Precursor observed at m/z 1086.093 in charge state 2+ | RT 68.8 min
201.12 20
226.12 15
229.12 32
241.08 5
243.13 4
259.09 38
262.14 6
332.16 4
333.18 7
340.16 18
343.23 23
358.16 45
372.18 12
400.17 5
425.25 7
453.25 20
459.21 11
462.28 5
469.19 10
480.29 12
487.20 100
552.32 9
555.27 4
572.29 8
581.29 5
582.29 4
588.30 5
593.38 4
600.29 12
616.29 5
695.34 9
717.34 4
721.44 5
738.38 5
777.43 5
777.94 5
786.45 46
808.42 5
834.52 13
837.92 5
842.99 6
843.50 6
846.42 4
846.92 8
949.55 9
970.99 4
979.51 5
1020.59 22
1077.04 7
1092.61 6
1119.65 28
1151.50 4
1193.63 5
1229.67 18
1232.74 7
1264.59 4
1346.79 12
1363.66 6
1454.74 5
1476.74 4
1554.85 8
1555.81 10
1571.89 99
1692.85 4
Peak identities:
| m/z | ion |
|---|---|
| 201.12 | a2 |
| 226.12 | internal-PQ |
| 229.12 | b2 |
| 241.08 | internal-EE-H2O |
| 243.13 | internal-LE |
| 259.09 | internal-EE |
| 340.16 | internal-PQN |
| 343.23 | y3 |
| 358.16 | b3 |
| 372.18 | internal-LEE |
| 453.25 | internal-IPQN |
| 459.21 | a4 |
| 462.28 | y4-H2O |
| 469.19 | b4-H2O |
| 480.29 | y4 |
| 487.20 | b4 |
| 552.32 | internal-PQNIV |
| 572.29 | a5 |
| 593.38 | y5 |
| 600.29 | b5 |
| 721.44 | y6 |
| 777.94 | y14-NH3^2 |
| 786.45 | y14^2 |
| 834.52 | y7 |
| 842.99 | y15^2 |
| 843.50 | y15^2 M+1 |
| 949.55 | y8 |
| 1020.59 | y9 |
| 1119.65 | y10 |
| 1232.74 | y11 |
| 1346.79 | y12 |
| 1554.85 | y14-NH3 |
| 1571.89 | y14 |
Candidate sequences:
  DLEEIPQNIVADLQIHPVK: 0.99
Modified residues: none; Matched intensity: 79%; Taxon: Photorhabdus laumondii; Precursor neutral mass: 2170.171 Da
Probable second peptide in the scan: MVTFHTNFGDIVINTFADK, 2+, precursor 1085.54. Ions: y2 262.14, b3 332.16, y3 333.18, y5 581.29, b5 616.29, y6 695.34, b6 717.34, y7 808.42

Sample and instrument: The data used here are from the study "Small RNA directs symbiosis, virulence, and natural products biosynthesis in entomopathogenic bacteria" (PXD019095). organism=Photorhabdus laumondii. Digest: trypsin. Spectra from Q Exactive.